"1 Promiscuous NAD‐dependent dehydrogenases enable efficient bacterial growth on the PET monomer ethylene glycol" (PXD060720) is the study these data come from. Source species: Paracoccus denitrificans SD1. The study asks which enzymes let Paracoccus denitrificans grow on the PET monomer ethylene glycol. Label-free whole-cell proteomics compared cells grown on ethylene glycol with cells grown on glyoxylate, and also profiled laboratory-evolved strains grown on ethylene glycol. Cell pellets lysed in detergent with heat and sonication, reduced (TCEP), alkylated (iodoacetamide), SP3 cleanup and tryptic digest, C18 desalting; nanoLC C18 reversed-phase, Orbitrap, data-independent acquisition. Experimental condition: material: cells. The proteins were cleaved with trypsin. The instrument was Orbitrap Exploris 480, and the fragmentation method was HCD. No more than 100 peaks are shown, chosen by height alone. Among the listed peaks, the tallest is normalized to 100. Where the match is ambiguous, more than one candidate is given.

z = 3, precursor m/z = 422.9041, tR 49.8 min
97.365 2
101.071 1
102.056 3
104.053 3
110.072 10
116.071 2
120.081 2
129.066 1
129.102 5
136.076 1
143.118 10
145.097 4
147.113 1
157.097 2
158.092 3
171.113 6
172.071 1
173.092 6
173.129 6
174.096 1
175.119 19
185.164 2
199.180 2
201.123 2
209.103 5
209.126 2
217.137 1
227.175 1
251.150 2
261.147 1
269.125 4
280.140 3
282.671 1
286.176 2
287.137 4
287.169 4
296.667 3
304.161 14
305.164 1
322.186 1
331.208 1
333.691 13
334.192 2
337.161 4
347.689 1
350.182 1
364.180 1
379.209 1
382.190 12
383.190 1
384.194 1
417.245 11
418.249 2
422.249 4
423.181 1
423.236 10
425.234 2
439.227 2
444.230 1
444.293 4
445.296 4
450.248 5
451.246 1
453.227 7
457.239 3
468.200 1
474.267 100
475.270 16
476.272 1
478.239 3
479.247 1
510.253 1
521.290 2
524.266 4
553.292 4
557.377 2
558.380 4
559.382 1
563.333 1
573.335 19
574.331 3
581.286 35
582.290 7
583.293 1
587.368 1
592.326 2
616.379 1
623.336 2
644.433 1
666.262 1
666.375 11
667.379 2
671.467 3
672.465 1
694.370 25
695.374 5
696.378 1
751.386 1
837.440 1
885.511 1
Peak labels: y1 (175.12); y2 (304.16); y3 (417.25); y3^2+ (209.13); y4 (474.27); y5 (573.34); y5^2+ (287.17); y9 (885.51); b3 (382.19); b4 (453.23); b5 (524.27); b6 (581.29); b7 (694.37); b7^2+ (347.69); y1-NH3 (158.09); y2-NH3 (287.14); y4-NH3 (457.24); b3-H2O (364.18); a2 (217.14); a4 (425.23); a6 (553.29); a7 (666.38); int. AG-CO (101.07); int. AG (129.07); int. VG-CO (129.10); int. GL-CO (143.12); int. VG (157.10); int. GL (171.11); int. HA (209.10); int. IH (251.15); int. HAA (280.14); int. IHA (322.19); int. HAAG (337.16); Imm-E (102.06); Imm-M (104.05); Imm-H (110.07); y2 isotope (305.16); b3 isotope (383.19); y3 isotope (418.25); y4 isotope (475.27); y4 2nd isotope (476.27); b6 isotope (582.29); b6 2nd isotope (583.29); a7 isotope (667.38); b7 isotope (695.37); b7 2nd isotope (696.38)
Best match: MIHAAGLVGLER 99%
Chemical formula: C55H95N17O15S
Calculated mass: 1265.6914 Da
Bond coverage: 9 of 11
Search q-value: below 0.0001
Measured neutral mass: 1265.690 Da
Order taken from the database: M1-H3